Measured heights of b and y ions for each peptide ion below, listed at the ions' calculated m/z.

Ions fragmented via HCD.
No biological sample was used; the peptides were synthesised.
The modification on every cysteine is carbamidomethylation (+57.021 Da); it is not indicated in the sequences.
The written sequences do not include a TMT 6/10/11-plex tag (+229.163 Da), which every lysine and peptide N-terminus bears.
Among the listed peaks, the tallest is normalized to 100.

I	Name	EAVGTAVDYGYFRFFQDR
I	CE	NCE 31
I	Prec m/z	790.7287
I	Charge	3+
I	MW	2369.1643
|质荷比|相对强度|归属|
|---:|---:|---:|
|175.12|30|y1|
|359.21|7|b1|
|430.25|7|b2|
|529.32|7|b3|
|687.39|7|b5|
|699.83|100|y10²⁺|
|712.34|4|y5|
|758.42|74|b6|
|857.49|4|b7|
|921.43|7|y15²⁺|
|970.97|4|y16²⁺|
|972.52|56|b8|
|1006.49|11|y17²⁺|
|1098.53|37|b17²⁺|
//

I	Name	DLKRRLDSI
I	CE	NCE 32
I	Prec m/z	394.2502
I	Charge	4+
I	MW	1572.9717
|质荷比|相对强度|归属|
|---:|---:|---:|
|132.10|10|y1|
|219.13|6|y2|
|324.55|3|b4³⁺|
|345.20|100|b1|
|372.91|76|y7³⁺|
|376.59|11|b5³⁺|
|380.23|1|y6²⁺|
|408.27|8|b3²⁺|
|410.60|71|y8³⁺|
|414.28|8|b6³⁺|
|452.62|26|b7³⁺|
|458.28|7|b2|
|481.63|22|b8³⁺|
|486.32|1|b4²⁺|
|558.86|1|y7²⁺|
//

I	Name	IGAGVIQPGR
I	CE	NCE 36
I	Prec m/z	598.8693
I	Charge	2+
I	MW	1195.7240
|质荷比|相对强度|归属|
|---:|---:|---:|
|175.12|25|y1|
|232.14|2|y2|
|329.19|31|y3|
|343.25|26|b1|
|400.28|13|b2|
|457.25|7|y4|
|471.31|11|b3|
|528.33|33|b4|
|570.34|10|y5|
|627.40|85|b5|
|669.40|4|y6|
|726.43|17|y7|
|740.49|51|b6|
|797.46|11|y8|
|854.48|100|y9|
|868.55|45|b7|
//

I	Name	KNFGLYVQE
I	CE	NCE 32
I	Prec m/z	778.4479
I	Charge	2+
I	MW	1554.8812
|质荷比|相对强度|归属|
|---:|---:|---:|
|276.12|9|y2|
|375.19|2|y3|
|453.28|16|b4²⁺|
|509.83|58|b5²⁺|
|587.43|4|b1|
|591.36|100|b6²⁺|
|640.89|43|b7²⁺|
|701.47|2|b2|
|704.92|23|b8²⁺|
|848.54|2|b3|
|905.56|4|b4|
|1018.64|9|b5|
|1181.71|9|b6|
|1280.78|5|b7|
//

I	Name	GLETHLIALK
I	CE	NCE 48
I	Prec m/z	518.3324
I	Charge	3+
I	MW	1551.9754
|质荷比|相对强度|归属|
|---:|---:|---:|
|287.19|17|b1|
|376.28|53|y1|
|384.22|24|b5²⁺|
|400.28|29|b2|
|440.76|2|b6²⁺|
|489.36|28|y2|
|529.32|100|b3|
|560.40|43|y3|
|630.37|92|b4|
|673.48|19|y4|
|767.42|8|b5|
|786.57|4|y5|
//

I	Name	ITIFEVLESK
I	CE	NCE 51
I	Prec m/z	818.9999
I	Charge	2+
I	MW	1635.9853
|质荷比|相对强度|归属|
|---:|---:|---:|
|343.25|100|b1|
|376.28|16|y1|
|444.30|100|b2|
|463.31|21|y2|
|557.39|33|b3|
|592.35|7|y3|
|704.45|19|b4|
|804.50|2|y5|
|833.50|17|b5|
|932.57|2|b6|
//

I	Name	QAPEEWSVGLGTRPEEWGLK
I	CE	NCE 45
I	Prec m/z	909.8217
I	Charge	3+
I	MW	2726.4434
|质荷比|相对强度|归属|
|---:|---:|---:|
|358.23|100|b1|
|376.28|37|y1|
|429.27|47|b2|
|489.36|7|y2|
|526.32|2|b3|
|546.38|19|y3|
|655.36|15|b4|
|732.46|13|y4|
|784.40|23|b5|
|861.50|6|y5|
|970.48|6|b6|
|972.53|3|y15²⁺|
|990.55|3|y6|
|998.50|2|b16²⁺|
|1057.52|8|b7|
|1087.60|17|y7|
|1150.10|2|y18²⁺|
|1185.62|2|y19²⁺|
|1213.61|6|b9|
|1401.77|2|y10|
|1571.87|2|y12|
|1757.97|2|y14|
//